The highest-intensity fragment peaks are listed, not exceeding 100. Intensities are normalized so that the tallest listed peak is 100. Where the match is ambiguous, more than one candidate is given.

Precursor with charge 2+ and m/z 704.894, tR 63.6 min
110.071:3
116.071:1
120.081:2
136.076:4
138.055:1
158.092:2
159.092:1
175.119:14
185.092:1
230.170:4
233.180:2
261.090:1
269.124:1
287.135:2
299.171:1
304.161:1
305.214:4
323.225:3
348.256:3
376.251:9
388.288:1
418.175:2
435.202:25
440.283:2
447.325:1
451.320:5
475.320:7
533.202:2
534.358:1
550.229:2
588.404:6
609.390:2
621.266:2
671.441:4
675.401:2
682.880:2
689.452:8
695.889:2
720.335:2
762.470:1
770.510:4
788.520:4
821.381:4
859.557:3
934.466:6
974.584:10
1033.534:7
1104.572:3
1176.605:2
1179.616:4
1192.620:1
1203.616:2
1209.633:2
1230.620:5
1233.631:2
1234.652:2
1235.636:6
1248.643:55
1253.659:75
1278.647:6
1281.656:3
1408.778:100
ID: (tmtpro)-AVLTVADMER [near certain]
Theoretical neutral mass: 1407.7716 Da; Share of listed intensity explained: 53%; Cleavages seen: 9 of 9; Species: Rattus norvegicus; Cleavage: one end was not made by the enzyme; Order not fixed by the main ion series: none
Labelled peaks: 158.092 y1-NH3 | 175.119 y1 | 287.135 y2-NH3 | 304.161 y2 | 305.214 whole tag | 348.256 a1 | 376.251 b1 | 418.175 y3-NH3 | 435.202 y3 | 447.325 a2 | 475.320 b2 | 533.202 y4-NH3 | 550.229 y4 | 588.404 b3 | 621.266 y5 | 671.441 b4-H2O | 689.452 b4 | 695.889 p-H2O++ | 720.335 y6 | 770.510 b5-H2O | 788.520 b5 | 821.381 y7 | 859.557 b6 | 934.466 y8 | 974.584 b7 | 1033.534 y9 | 1408.778 p

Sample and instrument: Source species: Rattus norvegicus. Conditions of this sample: material: hippocampus; time: young adult (8 weeks old at start); tmt mix: ethanol gavage and water gavage rats; fraction: 24. Protein digestion was performed with trypsin. Instrument used: Q Exactive HF.